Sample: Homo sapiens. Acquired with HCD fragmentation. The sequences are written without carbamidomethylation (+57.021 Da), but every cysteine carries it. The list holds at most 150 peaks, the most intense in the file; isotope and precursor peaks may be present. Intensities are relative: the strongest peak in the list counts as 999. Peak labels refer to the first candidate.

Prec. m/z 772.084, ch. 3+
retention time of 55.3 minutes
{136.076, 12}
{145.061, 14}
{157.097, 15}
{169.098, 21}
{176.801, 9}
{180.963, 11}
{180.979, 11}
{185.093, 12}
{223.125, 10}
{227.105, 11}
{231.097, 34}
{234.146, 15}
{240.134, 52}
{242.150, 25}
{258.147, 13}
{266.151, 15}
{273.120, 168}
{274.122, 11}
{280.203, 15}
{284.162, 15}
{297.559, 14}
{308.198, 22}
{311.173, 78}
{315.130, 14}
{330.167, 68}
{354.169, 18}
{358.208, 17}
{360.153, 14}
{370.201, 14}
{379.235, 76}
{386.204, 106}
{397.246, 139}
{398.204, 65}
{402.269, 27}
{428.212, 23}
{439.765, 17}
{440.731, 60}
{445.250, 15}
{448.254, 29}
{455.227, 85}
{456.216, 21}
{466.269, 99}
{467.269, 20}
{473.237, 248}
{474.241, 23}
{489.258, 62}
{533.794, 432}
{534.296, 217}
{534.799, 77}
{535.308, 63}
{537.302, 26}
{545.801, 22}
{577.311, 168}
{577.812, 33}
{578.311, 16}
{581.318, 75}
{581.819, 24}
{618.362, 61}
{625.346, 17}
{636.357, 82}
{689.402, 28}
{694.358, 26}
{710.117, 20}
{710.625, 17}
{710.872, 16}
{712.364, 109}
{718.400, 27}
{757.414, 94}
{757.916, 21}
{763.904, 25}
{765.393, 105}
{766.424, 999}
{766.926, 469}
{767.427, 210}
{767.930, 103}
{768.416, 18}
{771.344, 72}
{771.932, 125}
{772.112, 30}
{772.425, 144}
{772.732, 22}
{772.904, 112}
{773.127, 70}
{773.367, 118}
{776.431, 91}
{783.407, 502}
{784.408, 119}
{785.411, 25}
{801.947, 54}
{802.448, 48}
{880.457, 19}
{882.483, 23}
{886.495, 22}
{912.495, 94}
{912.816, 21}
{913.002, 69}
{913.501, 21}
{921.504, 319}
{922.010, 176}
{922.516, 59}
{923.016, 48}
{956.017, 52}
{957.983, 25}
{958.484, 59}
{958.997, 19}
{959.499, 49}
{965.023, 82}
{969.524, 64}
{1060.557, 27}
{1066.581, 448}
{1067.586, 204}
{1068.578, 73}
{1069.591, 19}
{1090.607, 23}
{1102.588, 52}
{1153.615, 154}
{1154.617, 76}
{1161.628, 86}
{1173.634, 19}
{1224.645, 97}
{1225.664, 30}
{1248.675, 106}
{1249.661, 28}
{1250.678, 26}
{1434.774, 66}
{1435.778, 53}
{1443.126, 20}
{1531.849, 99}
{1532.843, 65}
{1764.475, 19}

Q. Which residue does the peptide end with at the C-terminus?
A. Residue: lysine (K).

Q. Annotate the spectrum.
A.
| m/z | ion |
|---|---|
| 234.146 | y2 |
| 535.308 | y5 |
| 636.357 | y6 |
| 882.483 | y8 |
| 969.524 | y9 |
| 1066.581 | y10 |
| 533.794 | y10++ |
| 1153.615 | y11 |
| 577.311 | y11++ |
| 1224.645 | y12 |
| 1434.774 | y14 |
| 1531.849 | y15 |
| 766.424 | y15++ |
| 801.947 | y16++ |
| 921.504 | y19++ |
| 965.023 | y20++ |
| 145.061 | b2 |
| 273.120 | b3 |
| 386.204 | b4 |
| 473.237 | b5 |
| 712.364 | b8 |
| 783.407 | b9 |
| 880.457 | b10 |
| 1090.607 | b12 |
| 1161.628 | b13 |
| 1248.675 | b14 |
| 757.414 | y15-H2O++ |
| 912.495 | y19-H2O++ |
| 956.017 | y20-H2O++ |
| 455.227 | b5-H2O |
| 456.216 | b5-NH3 |
| 694.358 | b8-H2O |
| 765.393 | b9-H2O |
| 959.499 | b11-H2O |
| 358.208 | a4 |
| 157.097 | int. SP-CO |
| 169.098 | int. PA |
| 185.093 | int. SP |
| 240.134 | int. PAA |
| 242.150 | int. QL |
| 266.151 | int. APP |
| 284.162 | int. PSV |
| 308.198 | int. PPL |
| 311.173 | int. PAAA |
| 379.235 | int. APPL |
| 466.269 | int. PPLAS |
| 274.122 | b3 iso1 |
| 467.269 | int. PPLAS iso1 |
| 474.241 | b5 iso1 |
| 534.296 | y10++ iso1 |
| 534.799 | y10++ iso2 |
| 577.812 | y11++ iso1 |
| 578.311 | y11++ iso2 |
| 757.916 | y15-H2O++ iso1 |
| 766.926 | y15++ iso1 |
| 767.427 | y15++ iso2 |
| 767.930 | y15++ iso3 |
| 784.408 | b9 iso1 |
| 785.411 | b9 iso2 |
| 802.448 | y16++ iso1 |
| 913.002 | y19-H2O++ iso1 |
| 913.501 | y19-H2O++ iso2 |
| 922.010 | y19++ iso1 |
| 922.516 | y19++ iso2 |
| 923.016 | y19++ iso3 |
| 1067.586 | y10 iso1 |
| 1154.617 | y11 iso1 |
| 1435.778 | y14 iso1 |
| 1532.843 | y15 iso1 |

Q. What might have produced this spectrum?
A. {"SGQLSPAAAPPLASPSVFTSTLSK": "99%"}

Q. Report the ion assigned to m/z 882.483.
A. For m/z 882.483, the assignment is y8: the last 8 residues (VFTSTLSK), charge 1+.

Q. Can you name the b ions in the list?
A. b2, b3, b4, b5, b8, b9, b10, b12, b13 and b14.

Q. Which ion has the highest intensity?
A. For m/z 766.424, the assignment is y15++: the last 15 residues (PPLASPSVFTSTLSK), charge 2+.